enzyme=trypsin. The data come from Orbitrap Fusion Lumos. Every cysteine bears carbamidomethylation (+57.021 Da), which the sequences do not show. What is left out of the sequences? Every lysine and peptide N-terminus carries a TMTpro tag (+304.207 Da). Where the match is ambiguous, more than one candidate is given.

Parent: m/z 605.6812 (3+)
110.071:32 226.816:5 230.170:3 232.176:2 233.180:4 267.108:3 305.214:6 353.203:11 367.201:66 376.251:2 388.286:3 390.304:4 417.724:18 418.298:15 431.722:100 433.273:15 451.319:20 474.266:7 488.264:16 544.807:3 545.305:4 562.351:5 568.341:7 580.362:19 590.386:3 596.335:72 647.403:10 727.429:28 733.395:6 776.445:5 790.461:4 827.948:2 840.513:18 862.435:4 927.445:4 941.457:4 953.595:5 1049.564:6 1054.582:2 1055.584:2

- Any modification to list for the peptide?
  No.

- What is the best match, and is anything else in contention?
  GAYHEILFEK, confident

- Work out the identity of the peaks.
  110.071,imm. H
267.108,HE internal
305.214,tag ion
367.201,b4++
431.722,b5++
433.273,b2
451.319,y1
488.264,b6++
544.807,b7++
545.305,b7++ isotope
562.351,y2-H2O
568.341,a3
580.362,y2
596.335,b3
727.429,y3
733.395,b4
840.513,y4
862.435,b5
953.595,y5

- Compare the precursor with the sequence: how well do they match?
  Calculation gives m/z 605.6814, hence an error of -0.3 ppm.